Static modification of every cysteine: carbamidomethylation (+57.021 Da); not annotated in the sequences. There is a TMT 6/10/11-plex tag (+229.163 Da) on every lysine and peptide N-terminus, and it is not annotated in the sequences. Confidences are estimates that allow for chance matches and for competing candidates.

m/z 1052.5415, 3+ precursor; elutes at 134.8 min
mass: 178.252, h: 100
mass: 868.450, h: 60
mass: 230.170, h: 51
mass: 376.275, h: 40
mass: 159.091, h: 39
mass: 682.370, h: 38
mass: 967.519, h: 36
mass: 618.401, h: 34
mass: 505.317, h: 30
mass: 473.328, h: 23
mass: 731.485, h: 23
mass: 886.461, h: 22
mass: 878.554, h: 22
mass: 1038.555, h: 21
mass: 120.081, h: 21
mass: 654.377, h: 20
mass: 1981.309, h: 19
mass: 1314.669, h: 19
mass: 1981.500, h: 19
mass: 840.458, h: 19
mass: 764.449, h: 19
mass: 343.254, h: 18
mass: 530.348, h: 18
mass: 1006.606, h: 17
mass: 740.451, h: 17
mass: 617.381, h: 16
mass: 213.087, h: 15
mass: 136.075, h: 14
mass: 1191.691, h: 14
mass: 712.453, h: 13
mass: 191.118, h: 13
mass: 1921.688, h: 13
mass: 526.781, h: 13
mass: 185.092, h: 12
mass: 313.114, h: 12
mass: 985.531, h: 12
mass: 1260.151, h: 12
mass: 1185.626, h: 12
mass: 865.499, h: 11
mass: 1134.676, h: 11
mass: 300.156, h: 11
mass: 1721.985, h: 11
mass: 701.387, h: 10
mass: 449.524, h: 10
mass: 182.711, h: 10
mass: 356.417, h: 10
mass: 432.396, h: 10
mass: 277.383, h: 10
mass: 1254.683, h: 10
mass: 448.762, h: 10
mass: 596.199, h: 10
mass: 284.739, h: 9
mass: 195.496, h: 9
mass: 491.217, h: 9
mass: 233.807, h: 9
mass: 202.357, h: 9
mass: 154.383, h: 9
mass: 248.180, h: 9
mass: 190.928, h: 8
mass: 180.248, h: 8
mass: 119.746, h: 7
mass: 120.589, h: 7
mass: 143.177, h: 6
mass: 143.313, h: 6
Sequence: no reliable match

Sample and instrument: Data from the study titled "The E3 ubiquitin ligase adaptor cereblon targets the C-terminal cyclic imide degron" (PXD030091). Species listed for the study: Homo sapiens and Bos taurus. Experimental condition: material: eye lens; extract: tryptic peptides, high-pH reversed-phase fraction; fraction: 4. Digested with trypsin. MS/MS on Orbitrap Fusion Lumos, fragmentation by HCD.